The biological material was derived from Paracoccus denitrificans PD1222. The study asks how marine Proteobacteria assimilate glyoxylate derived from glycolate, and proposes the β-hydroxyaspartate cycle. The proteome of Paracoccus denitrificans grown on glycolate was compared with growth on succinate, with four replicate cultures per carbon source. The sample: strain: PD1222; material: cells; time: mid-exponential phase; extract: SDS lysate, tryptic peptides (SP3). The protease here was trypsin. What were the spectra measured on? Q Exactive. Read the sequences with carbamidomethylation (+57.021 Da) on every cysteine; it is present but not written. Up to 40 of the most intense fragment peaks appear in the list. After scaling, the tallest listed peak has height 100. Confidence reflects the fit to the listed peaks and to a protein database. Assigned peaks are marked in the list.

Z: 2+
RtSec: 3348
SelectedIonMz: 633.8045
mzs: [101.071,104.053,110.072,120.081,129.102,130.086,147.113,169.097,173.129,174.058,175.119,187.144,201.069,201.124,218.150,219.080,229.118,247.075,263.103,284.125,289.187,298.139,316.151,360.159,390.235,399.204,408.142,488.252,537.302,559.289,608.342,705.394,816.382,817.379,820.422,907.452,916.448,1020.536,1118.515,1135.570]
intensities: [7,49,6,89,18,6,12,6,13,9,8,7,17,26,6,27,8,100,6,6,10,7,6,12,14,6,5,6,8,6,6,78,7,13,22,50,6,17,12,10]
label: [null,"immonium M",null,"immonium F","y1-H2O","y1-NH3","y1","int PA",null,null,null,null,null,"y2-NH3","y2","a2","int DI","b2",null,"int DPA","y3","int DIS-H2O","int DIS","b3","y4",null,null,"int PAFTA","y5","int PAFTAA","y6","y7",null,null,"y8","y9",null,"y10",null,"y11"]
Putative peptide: MDISDPAFTAAK
Assignment confidence: 0.99
Elemental formula: C55H87N13O19S
Mass error: -1.4 ppm
Intensity explained: 83%
Bond coverage: 11 of 11
Source protein: Peptidase M20 (Pden_1823, A1B326)
Location: 377-388
Species: Paracoccus denitrificans
Neutral mass: 1265.594 Da
Residues the ladder does not order: none